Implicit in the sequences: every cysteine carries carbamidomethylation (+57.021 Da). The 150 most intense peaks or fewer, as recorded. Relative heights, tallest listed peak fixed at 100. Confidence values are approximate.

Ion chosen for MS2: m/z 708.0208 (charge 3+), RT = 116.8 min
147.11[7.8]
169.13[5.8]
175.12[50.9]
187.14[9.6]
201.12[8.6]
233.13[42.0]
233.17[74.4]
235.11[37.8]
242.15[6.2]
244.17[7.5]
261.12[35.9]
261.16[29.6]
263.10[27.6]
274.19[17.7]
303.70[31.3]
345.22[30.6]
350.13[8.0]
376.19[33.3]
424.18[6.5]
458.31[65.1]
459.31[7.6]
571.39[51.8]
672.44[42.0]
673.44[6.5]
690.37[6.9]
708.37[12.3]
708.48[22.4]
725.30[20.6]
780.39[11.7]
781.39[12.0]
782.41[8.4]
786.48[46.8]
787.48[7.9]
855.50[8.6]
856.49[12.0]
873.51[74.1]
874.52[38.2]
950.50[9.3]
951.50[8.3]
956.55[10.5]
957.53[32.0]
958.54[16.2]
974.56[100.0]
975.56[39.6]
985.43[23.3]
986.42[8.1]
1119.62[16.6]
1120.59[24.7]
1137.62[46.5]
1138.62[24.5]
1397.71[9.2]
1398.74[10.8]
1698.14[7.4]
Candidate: IFDFSDPYYTSNTLLAVR
ID confidence: 0.99
Alternative assignments: none
PTMs: none
Chemical formula: C99H144N22O30
Calculated mass: 2121.0419 Da
Mass error: -0.6 ppm
Bond coverage: 13 of 17
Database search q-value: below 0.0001
Protein match: ABC transporter substrate-binding protein/permease (IGS65_004085, A0AAX1K5A2)
Protein positions: 349-366
Assigned peaks:
974.56,y9
233.17,a2
873.51,y8
458.31,y4
571.39,y5
175.12,y1
786.48,y7
1137.62,y10
672.44,y6
233.13,int. PY-CO
975.56,y9 13C
874.52,y8 13C
235.11,int. FS
261.12,int. PY
376.19,b3
957.53,y9-NH3
345.22,y3
261.16,b2
263.10,int. FD
1120.59,y10-NH3
1138.62,y10 13C
985.43,b8
725.30,b6
274.19,y2
1119.62,y10-H2O
958.54,y9-NH3 13C
856.49,y8-NH3
956.55,y9-H2O
855.50,y8-H2O
986.42,b8 13C
350.13,int. DFS
787.48,y7 13C
459.31,y4 13C
690.37,y12-H2O++
673.44,y6 13C
424.18,int. PYY

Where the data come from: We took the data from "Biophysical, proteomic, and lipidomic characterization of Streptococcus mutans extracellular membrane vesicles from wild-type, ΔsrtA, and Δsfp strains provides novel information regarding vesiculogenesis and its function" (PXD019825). The analysed material came from Streptococcus mutans serotype C. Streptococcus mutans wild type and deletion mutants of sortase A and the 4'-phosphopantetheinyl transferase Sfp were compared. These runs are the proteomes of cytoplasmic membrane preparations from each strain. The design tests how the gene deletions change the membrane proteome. Proteolysis: trypsin. Spectrometer: Q Exactive HF.